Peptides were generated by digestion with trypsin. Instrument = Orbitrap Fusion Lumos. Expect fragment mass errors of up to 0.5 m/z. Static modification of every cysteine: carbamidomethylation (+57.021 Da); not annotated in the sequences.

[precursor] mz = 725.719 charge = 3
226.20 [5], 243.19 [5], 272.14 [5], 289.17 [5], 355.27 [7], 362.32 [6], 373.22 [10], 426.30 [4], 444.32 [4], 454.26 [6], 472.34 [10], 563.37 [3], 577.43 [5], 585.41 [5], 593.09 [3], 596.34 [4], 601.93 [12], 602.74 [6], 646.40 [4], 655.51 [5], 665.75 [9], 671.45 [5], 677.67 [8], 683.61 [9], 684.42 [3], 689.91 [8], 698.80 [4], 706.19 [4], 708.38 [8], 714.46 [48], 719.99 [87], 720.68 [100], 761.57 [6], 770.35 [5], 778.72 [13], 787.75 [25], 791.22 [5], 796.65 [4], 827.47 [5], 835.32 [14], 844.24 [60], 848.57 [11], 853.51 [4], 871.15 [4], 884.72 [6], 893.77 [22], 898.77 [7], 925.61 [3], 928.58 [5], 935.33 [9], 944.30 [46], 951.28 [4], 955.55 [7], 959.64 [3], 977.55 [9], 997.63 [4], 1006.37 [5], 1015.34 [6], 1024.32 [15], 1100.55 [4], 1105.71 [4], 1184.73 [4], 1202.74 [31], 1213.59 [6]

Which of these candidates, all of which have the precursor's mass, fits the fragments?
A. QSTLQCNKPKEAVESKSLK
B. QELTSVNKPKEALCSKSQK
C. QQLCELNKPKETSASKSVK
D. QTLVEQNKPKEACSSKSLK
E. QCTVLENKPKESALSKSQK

(E)

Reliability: 99%
Peaks accounted for: 719.99 precursor-H2O+++, 844.24 y15++, 944.30 y17++, 1202.74 y11, 787.75 y14++, 893.77 y16++, 1024.32 y18++, 778.72 y14-H2O++, 601.93 y11++, 848.57 y8, 373.22 b3-NH3, 935.33 y17-H2O++, 977.55 y9, 665.75 y12++, 955.55 b8-H2O, 761.57 y7, 827.47 b7-H2O, 577.43 y5, 289.17 b2, 272.14 b2-NH3, 1105.71 y10